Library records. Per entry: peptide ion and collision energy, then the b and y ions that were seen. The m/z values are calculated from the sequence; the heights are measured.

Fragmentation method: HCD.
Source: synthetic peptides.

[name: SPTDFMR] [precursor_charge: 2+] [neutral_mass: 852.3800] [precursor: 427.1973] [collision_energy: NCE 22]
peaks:
m/z 175.119 (I 5) = y1
m/z 185.092 (I 28) = b2
m/z 286.140 (I 3) = b3
m/z 306.159 (I 4) = y2
m/z 335.155 (I 8) = y5^2
m/z 383.681 (I 100) = y6^2
m/z 401.167 (I 4) = b4
m/z 453.228 (I 20) = y3
m/z 568.255 (I 26) = y4
m/z 669.302 (I 70) = y5
m/z 679.276 (I 4) = b6

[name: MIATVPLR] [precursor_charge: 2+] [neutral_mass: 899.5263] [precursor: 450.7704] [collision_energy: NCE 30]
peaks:
m/z 175.119 (I 4) = y1
m/z 245.132 (I 16) = b2
m/z 316.169 (I 3) = b3
m/z 385.256 (I 13) = y3
m/z 484.324 (I 7) = y4
m/z 585.372 (I 21) = y5
m/z 656.409 (I 100) = y6
m/z 769.493 (I 12) = y7

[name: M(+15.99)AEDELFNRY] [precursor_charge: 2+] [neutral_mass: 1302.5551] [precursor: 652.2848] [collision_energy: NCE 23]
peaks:
m/z 182.081 (I 4) = y1
m/z 219.080 (I 70) = b2
m/z 338.182 (I 15) = y2
m/z 348.122 (I 48) = b3
m/z 452.225 (I 53) = y3
m/z 463.149 (I 25) = b4
m/z 543.249 (I 3) = y8^2
m/z 561.748 (I 67) = b9^2
m/z 592.192 (I 29) = b5
m/z 599.294 (I 100) = y4
m/z 705.276 (I 26) = b6
m/z 712.378 (I 55) = y5
m/z 841.420 (I 32) = y6
m/z 852.344 (I 12) = b7
m/z 956.447 (I 73) = y7
m/z 966.387 (I 3) = b8
m/z 1085.490 (I 68) = y8
m/z 1122.488 (I 1) = b9
m/z 1156.527 (I 16) = y9

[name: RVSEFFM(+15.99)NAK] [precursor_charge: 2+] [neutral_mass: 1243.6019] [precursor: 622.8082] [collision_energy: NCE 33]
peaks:
m/z 147.113 (I 43) = y1
m/z 218.150 (I 39) = y2
m/z 256.177 (I 3) = b2
m/z 310.164 (I 2) = b5^2
m/z 332.193 (I 20) = y3
m/z 343.209 (I 3) = b3
m/z 383.698 (I 9) = b6^2
m/z 457.215 (I 15) = b7^2
m/z 472.251 (I 30) = b4
m/z 479.228 (I 6) = y4
m/z 514.237 (I 1) = b8^2
m/z 549.755 (I 8) = b9^2
m/z 619.320 (I 74) = b5
m/z 626.297 (I 4) = y5
m/z 766.388 (I 100) = b6
m/z 773.365 (I 3) = y6
m/z 913.424 (I 37) = b7
m/z 989.440 (I 5) = y8
m/z 1027.467 (I 20) = b8
m/z 1088.508 (I 2) = y9
m/z 1098.504 (I 11) = b9

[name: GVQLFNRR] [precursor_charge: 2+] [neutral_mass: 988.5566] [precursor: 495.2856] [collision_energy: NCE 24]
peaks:
m/z 157.097 (I 43) = b2
m/z 175.119 (I 69) = y1
m/z 285.156 (I 100) = b3
m/z 296.669 (I 6) = y4^2
m/z 331.220 (I 3) = y2
m/z 353.211 (I 20) = y5^2
m/z 398.240 (I 25) = b4
m/z 408.230 (I 4) = b7^2
m/z 417.241 (I 69) = y6^2
m/z 445.263 (I 12) = y3
m/z 466.775 (I 14) = y7^2
m/z 545.308 (I 8) = b5
m/z 592.331 (I 21) = y4
m/z 705.415 (I 23) = y5
m/z 815.452 (I 53) = b7
m/z 833.474 (I 81) = y6

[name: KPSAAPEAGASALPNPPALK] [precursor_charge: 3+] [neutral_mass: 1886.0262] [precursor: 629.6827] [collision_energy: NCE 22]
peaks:
m/z 147.113 (I 2) = y1
m/z 260.197 (I 2) = y2
m/z 368.721 (I 32) = y7^2
m/z 405.211 (I 1) = b9^2
m/z 425.263 (I 6) = y8^2
m/z 428.287 (I 1) = y4
m/z 440.730 (I 7) = b10^2
m/z 455.261 (I 4) = b5
m/z 484.246 (I 9) = b11^2
m/z 504.298 (I 1) = y10^2
m/z 519.764 (I 27) = b12^2
m/z 525.340 (I 9) = y5
m/z 576.306 (I 34) = b13^2
m/z 639.382 (I 2) = y6
m/z 681.854 (I 2) = b15^2
m/z 736.435 (I 100) = y7
m/z 809.415 (I 4) = b9
m/z 849.519 (I 13) = y8
m/z 870.968 (I 1) = b19^2
m/z 880.452 (I 4) = b10
m/z 920.556 (I 6) = y9
m/z 967.484 (I 2) = b11
m/z 1007.588 (I 5) = y10
m/z 1038.521 (I 16) = b12
m/z 1151.605 (I 14) = b13

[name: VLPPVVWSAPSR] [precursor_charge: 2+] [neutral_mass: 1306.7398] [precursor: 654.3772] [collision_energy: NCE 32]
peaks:
m/z 213.160 (I 3) = b2
m/z 359.204 (I 1) = y3
m/z 430.241 (I 1) = y4
m/z 499.775 (I 9) = y9^2
m/z 517.273 (I 4) = y5
m/z 548.301 (I 100) = y10^2
m/z 703.352 (I 10) = y6
m/z 802.421 (I 8) = y7
m/z 901.489 (I 4) = y8
m/z 998.542 (I 12) = y9
m/z 1095.595 (I 9) = y10

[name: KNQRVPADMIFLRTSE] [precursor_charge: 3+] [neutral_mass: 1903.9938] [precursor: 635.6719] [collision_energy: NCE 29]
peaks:
m/z 148.060 (I 13) = y1
m/z 235.092 (I 4) = y2
m/z 264.156 (I 3) = b4^2
m/z 313.690 (I 5) = b5^2
m/z 336.140 (I 2) = y3
m/z 362.217 (I 2) = b6^2
m/z 376.701 (I 7) = y6^2
m/z 397.735 (I 11) = b7^2
m/z 433.243 (I 4) = y7^2
m/z 455.249 (I 62) = b8^2
m/z 492.241 (I 14) = y4
m/z 520.769 (I 56) = b9^2
m/z 527.305 (I 3) = b4
m/z 577.311 (I 37) = b10^2
m/z 605.325 (I 39) = y5
m/z 626.373 (I 9) = b5
m/z 640.321 (I 5) = y11^2
m/z 650.845 (I 8) = b11^2
m/z 707.387 (I 2) = b12^2
m/z 752.394 (I 100) = y6
m/z 767.906 (I 4) = y13^2
m/z 785.438 (I 2) = b13^2
m/z 794.463 (I 3) = b7
m/z 831.935 (I 13) = y14^2
m/z 865.478 (I 27) = y7
m/z 879.478 (I 3) = b15^2
m/z 888.957 (I 57) = y15^2
m/z 909.490 (I 12) = b8
m/z 996.518 (I 18) = y8
m/z 1040.531 (I 13) = b9
m/z 1111.545 (I 7) = y9
m/z 1153.615 (I 3) = b10
m/z 1182.582 (I 2) = y10
m/z 1279.635 (I 2) = y11

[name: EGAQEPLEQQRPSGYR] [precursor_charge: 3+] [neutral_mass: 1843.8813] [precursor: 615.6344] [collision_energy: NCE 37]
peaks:
m/z 175.119 (I 6) = y1
m/z 187.071 (I 6) = b2
m/z 258.108 (I 5) = b3
m/z 386.167 (I 2) = b4
m/z 432.228 (I 2) = y7^2
m/z 496.257 (I 10) = y8^2
m/z 560.778 (I 8) = y9^2
m/z 579.289 (I 11) = y5
m/z 617.320 (I 8) = y10^2
m/z 665.847 (I 100) = y11^2
m/z 730.368 (I 17) = y12^2
m/z 735.390 (I 1) = y6
m/z 794.397 (I 5) = y13^2
m/z 829.916 (I 2) = y14^2
m/z 858.427 (I 2) = y15^2